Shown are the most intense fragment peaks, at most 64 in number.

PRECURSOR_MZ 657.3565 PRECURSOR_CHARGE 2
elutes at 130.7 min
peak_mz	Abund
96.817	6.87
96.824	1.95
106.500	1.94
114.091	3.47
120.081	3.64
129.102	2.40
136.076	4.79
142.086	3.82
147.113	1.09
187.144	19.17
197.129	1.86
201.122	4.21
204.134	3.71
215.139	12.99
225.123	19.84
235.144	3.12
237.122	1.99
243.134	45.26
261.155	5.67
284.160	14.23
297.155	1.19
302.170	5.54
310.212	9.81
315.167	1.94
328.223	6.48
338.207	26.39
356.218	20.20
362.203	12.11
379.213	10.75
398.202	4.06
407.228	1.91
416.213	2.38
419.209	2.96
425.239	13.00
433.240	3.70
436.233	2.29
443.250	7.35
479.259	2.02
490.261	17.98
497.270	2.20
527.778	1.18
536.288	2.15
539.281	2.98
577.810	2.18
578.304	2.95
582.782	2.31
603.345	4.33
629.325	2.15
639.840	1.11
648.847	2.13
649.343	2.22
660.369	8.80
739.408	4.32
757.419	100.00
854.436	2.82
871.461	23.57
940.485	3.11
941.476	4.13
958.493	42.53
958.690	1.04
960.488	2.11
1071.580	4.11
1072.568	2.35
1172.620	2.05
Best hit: [+42.0106]-VTLSNPGLGATGGK [99%]
Elemental formula: C56H96N16O20
Precursor error: -0.2 ppm
Intensity explained: 85%
Cleavages seen: 13 of 13
Residues the ladder does not order: none
Peak annotations:
y9	757.419
b2	243.134
y11	958.493
b3-H2O	338.207
y10	871.461
b3	356.218
b2-H2O	225.123
y6	490.261
internal TLS-H2O	284.160
b4-H2O	425.239
a2	215.139
y4	362.203
y9^2+	379.213
y8	660.369
b4	443.250
a3	328.223
y3	261.155
internal TLS	302.170
y7	603.345
y9-H2O	739.408
internal LS	201.122
y11-NH3	941.476
y12	1071.580
b1	142.086
y2	204.134
y5	433.240
a1	114.091
y11-H2O	940.485
b5-H2O	539.281
y13-NH3^2+	578.304
y10-NH3	854.436
y1-H2O	129.102
y5-NH3	416.213
y10^2+	436.233
internal PGLGAT	497.270
y13-H2O^2+	577.810
y12^2+	536.288
prec-NH3^2+	648.847
y13	1172.620
internal LSN	315.167
internal LSN-H2O	297.155
y12-NH3^2+	527.778
y1	147.113

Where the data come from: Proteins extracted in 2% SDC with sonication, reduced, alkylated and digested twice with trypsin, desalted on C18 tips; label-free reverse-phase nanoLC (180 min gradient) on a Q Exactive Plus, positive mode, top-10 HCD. Conditions of this sample: organism: Synechococcus; treatment: cyanophage infection. Protein digestion was performed with trypsin. Fragmented using HCD.